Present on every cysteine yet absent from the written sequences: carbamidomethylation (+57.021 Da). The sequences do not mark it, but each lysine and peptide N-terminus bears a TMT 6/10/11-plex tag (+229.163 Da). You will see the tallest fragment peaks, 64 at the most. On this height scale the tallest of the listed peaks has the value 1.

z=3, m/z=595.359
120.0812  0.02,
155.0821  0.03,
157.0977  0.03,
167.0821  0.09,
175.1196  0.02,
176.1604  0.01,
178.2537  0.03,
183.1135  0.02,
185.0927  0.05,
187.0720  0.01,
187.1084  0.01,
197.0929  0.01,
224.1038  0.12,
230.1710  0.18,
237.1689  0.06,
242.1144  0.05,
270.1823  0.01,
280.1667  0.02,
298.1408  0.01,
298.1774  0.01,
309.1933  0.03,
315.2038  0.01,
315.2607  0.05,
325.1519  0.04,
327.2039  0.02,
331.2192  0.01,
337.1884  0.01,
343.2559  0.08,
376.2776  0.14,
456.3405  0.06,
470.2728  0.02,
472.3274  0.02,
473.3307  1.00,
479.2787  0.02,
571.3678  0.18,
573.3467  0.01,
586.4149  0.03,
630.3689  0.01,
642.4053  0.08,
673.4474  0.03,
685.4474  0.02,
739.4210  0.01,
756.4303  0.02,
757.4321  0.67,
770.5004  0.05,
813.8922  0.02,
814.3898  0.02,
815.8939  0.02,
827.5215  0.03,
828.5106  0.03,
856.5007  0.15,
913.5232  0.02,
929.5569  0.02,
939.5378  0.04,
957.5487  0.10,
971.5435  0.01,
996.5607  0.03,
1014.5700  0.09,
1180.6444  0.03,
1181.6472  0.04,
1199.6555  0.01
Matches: {"ILDADVTGPSIPK": 0.99}
Modifications: only the fixed ones
Molecular formula: C75[13C]8H140N16[15N]2O24
Calculated monoisotopic mass: 1783.0497 Da
Intensity explained: 88%
Cleavages seen: 12 of 12
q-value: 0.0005
Neutral mass: 1783.055 Da
Annotated peaks: {"y1": 376.2776, "y2": 473.3307, "y2^2+": 237.1689, "y3": 586.4149, "y4": 673.4474, "y5": 770.5004, "y6": 827.5215, "b1": 343.2559, "b2": 456.3405, "b3": 571.3678, "b4": 642.4053, "b5": 757.4321, "b6": 856.5007, "b7": 957.5487, "b8": 1014.5700, "b5-H2O": 739.4210, "b7-H2O": 939.5378, "b8-H2O": 996.5607, "b10-H2O": 1180.6444, "a1": 315.2607, "a6": 828.5106, "a7": 929.5569, "int. GP": 155.0821, "int. PS-CO": 157.0977, "int. PS-H2O": 167.0821, "int. PS": 185.0927, "int. DA": 187.0720, "int. GPS-H2O": 224.1038, "int. GPS": 242.1144, "int. PSI-H2O": 280.1667, "int. PSI": 298.1774, "cleaved tag": 230.1710, "b10-H2O M+1": 1181.6472}

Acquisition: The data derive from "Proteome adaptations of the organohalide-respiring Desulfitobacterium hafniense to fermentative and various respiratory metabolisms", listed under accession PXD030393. The sample comes from Desulfitobacterium hafniense DCB-2. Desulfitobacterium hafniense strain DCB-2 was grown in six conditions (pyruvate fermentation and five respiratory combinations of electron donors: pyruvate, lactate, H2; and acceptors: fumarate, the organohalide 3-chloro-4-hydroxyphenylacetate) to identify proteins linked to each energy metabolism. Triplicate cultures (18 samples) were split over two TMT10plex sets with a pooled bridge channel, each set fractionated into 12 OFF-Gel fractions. Experimental condition: strain: DCB-2; material: cells; extract: OFF-Gel peptide fraction; fraction: 01. Protease for the digest: trypsin. Instrument = Orbitrap Fusion Lumos; fragmentation = HCD.